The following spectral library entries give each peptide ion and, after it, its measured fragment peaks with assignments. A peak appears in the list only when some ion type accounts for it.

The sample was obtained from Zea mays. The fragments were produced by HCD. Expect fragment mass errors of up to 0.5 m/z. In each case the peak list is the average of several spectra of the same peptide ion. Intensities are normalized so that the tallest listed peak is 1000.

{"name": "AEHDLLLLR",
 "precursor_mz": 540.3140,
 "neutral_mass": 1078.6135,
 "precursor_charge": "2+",
 "data": [[879.62, 277, "y7"], [862.58, 37, "y7-NH3"], [792.53, 43, "b7"], [743.58, 239, "y6 13C"], [742.60, 1000, "y6"], [725.52, 26, "y6-NH3"], [724.56, 25, "y6-H2O"], [566.35, 82, "b5"], [320.21, 104, "b3-H2O"], [288.23, 118, "y2"], [201.15, 105, "b2"]]}
Estimated confidence: 98%

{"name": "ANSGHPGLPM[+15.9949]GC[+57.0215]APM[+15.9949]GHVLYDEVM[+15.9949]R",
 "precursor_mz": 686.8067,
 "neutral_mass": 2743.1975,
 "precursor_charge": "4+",
 "data": [[1040.61, 255, "y8"], [942.57, 348, "y7 13C"], [941.62, 618, "y7"], [884.23, 475, "y15^2"], [829.47, 181, "y6 13C"], [828.44, 338, "y6"], [760.25, 136, "y20^3"], [740.10, 810, "y12^2"], [735.49, 305, "b8 13C"], [734.45, 1000, "b8"], [706.45, 379, "a8"], [671.16, 624, "y17^3"], [665.44, 206, "y5"], [621.36, 214, "b7"], [550.34, 271, "y4"], [467.30, 357, "b5"], [439.28, 201, "a5"], [245.16, 269, "a3"], [186.18, 183, "b2"], [175.19, 142, "y1"], [169.12, 175, "b2-NH3"]]}
Estimated confidence: 99%

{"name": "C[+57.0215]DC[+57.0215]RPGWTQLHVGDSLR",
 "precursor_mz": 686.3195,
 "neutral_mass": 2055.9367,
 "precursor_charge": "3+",
 "data": [[1275.59, 215, "b10 13C"], [1274.61, 436, "b10"], [1162.54, 142, "b9 13C"], [1161.53, 301, "b9"], [1033.45, 165, "b8"], [1024.66, 93, "y9"], [1006.61, 125, "y9-H2O"], [932.51, 182, "b7"], [904.41, 97, "a7"], [897.61, 109, "y8 13C"], [896.61, 286, "y8"], [891.66, 94, "y15^2"], [783.53, 879, "y7"], [756.05, 130, "b12^2"], [733.64, 177, "y13^2"], [706.57, 355, "b11^2"], [646.48, 1000, "y6"], [638.03, 151, "b10^2"], [594.82, 494, "y15^3"], [592.32, 169, "b4"], [581.47, 277, "b9^2"], [572.48, 154, "b9-H2O^2"], [548.37, 218, "y5 13C"], [547.38, 965, "y5"], [517.50, 157, "b8^2"], [508.41, 120, "b8-H2O^2"], [466.71, 144, "b7^2"], [448.85, 91, "y8^2"], [392.38, 457, "y7^2"], [375.33, 545, "y3"], [175.19, 319, "y1"], [159.14, 101, "Imm-W"]]}
Estimated confidence: 99%

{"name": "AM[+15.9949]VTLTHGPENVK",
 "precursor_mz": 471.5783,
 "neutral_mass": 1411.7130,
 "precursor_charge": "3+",
 "data": [[994.66, 148, "y9"], [881.51, 321, "y8"], [780.50, 428, "y7"], [644.42, 559, "y6 13C"], [643.46, 1000, "y6"], [634.38, 158, "b6 13C"], [633.46, 336, "b6"], [598.01, 276, "y11^2"], [586.42, 373, "y5"], [569.41, 159, "y5-NH3"], [548.51, 363, "y10^2"], [539.50, 139, "y10-H2O^2"], [448.31, 371, "y12^3"], [441.40, 288, "y8^2"], [390.90, 591, "y7^2"], [385.77, 178, "b7^2"], [360.27, 152, "y3"], [322.58, 142, "y6^2"], [246.19, 174, "y2"], [219.16, 513, "b2"], [201.19, 184, "b2-H2O"], [147.12, 511, "y1"]]}
Estimated confidence: 99%

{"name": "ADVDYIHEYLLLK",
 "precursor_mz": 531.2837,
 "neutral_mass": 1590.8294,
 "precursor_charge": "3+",
 "data": [[1028.70, 200, "y8"], [916.68, 299, "y7 13C"], [915.61, 1000, "y7"], [779.64, 132, "y6 13C"], [778.54, 540, "y6"], [761.10, 331, "y12^2"], [703.45, 395, "y11^2"], [654.09, 684, "y10^2"], [649.49, 318, "y5"], [596.49, 319, "y9^2"], [514.96, 310, "y8^2"], [486.47, 180, "y4"], [458.36, 720, "y7^2"], [373.31, 195, "y3"], [330.22, 309, "b6-H2O^2"], [260.18, 375, "y2"], [187.08, 761, "b2"], [169.09, 111, "b2-H2O"], [159.10, 532, "a2"], [147.12, 588, "y1"], [135.98, 716, "Imm-Y"]]}
Estimated confidence: 99%